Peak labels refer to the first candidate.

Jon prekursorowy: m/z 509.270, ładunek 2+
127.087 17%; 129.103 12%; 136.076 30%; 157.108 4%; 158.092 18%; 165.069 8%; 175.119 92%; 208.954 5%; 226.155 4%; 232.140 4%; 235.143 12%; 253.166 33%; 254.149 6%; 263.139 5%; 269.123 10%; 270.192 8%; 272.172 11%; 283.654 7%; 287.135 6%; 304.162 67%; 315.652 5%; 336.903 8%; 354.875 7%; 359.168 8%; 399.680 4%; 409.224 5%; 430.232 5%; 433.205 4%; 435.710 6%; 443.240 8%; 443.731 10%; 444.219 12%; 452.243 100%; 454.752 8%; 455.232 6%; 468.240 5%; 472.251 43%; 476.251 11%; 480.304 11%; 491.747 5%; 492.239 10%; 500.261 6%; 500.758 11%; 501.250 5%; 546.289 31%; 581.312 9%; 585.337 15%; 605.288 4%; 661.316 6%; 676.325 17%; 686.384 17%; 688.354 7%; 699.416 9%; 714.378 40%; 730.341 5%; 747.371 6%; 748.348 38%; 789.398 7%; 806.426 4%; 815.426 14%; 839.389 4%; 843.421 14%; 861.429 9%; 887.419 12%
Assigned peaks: 175.119 y(1); 304.162 y(2); 433.205 y(3); 546.289 y(4); 661.316 y(5); 748.348 y(6); 270.192 b(2); 472.251 b(4); 585.337 b(5); 714.378 b(6); 843.421 b(7); 157.108 y(1)-H2O; 158.092 y(1)-NH3; 287.135 y(2)-NH3; 730.341 y(6)-H2O; 887.419 y(7)-NH3; 444.219 y(7)-NH3++; 253.166 b(2)-NH3; 686.384 a(6); 815.426 a(7); 500.261 parent-H2O++; 500.758 parent-NH3++; 359.168 int. RSD
Rank 1: LRSDLEER, 0.99
Molecular formula: C41H72N14O16
Calculated mass: 1016.5251 Da
Share of listed intensity explained: 54%
Bond coverage: 6 of 7
Protein match: THO complex subunit 5 (PTSG_12465, F2UFM3)
Stretches of unproven order: L1-R2

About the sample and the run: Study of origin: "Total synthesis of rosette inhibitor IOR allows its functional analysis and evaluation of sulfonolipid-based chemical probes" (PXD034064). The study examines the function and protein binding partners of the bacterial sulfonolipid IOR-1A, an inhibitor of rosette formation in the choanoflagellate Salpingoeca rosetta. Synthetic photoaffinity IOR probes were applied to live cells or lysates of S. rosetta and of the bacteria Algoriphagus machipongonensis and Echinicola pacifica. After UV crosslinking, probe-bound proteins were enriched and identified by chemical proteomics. Proteolytic enzyme: trypsin.